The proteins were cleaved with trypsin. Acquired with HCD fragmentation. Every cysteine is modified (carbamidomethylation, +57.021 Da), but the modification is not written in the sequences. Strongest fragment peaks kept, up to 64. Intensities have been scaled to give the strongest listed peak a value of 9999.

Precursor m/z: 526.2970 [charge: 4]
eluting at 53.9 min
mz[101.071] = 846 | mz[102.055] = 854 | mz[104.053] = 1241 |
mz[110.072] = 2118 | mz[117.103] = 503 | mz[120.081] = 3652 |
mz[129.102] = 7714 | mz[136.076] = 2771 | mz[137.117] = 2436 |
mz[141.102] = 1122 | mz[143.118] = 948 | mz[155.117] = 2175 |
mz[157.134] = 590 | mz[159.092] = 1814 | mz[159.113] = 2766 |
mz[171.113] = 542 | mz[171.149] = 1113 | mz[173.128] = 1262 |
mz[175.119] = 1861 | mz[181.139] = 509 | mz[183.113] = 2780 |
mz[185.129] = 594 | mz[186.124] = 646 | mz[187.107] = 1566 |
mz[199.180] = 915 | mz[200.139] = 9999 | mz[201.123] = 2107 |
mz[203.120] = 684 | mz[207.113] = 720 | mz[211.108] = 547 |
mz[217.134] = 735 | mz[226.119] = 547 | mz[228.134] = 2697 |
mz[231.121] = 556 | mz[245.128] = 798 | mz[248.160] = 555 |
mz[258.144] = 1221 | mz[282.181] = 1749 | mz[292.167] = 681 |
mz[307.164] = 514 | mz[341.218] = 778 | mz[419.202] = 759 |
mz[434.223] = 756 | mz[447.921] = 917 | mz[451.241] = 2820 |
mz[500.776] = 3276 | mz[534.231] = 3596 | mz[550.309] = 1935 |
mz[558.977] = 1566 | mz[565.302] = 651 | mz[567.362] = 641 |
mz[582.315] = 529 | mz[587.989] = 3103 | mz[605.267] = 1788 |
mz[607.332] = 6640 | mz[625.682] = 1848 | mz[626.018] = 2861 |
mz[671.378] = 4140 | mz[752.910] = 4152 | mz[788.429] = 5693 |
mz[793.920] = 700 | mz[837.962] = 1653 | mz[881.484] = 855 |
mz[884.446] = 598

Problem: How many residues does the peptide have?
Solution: Its length is 19 residues.

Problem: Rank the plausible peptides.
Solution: NLLSVAYKNVVGGQRAAWR
Posterior probability: 99%

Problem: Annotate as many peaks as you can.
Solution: y1 175.119, y8^2 451.241, y9^2 500.776, y10^2 550.309, y11^2 607.332, y12^2 671.378, y12^3 447.921, y13^2 752.910, y14^2 788.429, y15^2 837.962, y15^3 558.977, y16^2 881.484, y16^3 587.989, y17^3 625.682, b2 228.134, b3 341.218, y8-NH3 884.446, b2-NH3 211.108, a2 200.139, internal VA-CO 143.118, internal SV-CO 159.113, internal VA 171.113, internal LS-CO 173.128, internal LS-H2O 183.113, internal SV 187.107, internal LS 201.123, internal SVA 258.144, internal YK 292.167, imm. Q 101.071, imm. Y 136.076, imm. W 159.092, y17^3+i 626.018

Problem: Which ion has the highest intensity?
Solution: The ion a2 accounts for m/z 200.139: the first 2 residues (NL), charge 1+, minus CO.

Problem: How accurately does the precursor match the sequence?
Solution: Error in ppm: +2.1 (calculated m/z 526.2959).

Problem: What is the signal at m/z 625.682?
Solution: The ion y17^3 gives the peak at m/z 625.682; it corresponds to the last 17 residues (LSVAYKNVVGGQRAAWR), charge 3+.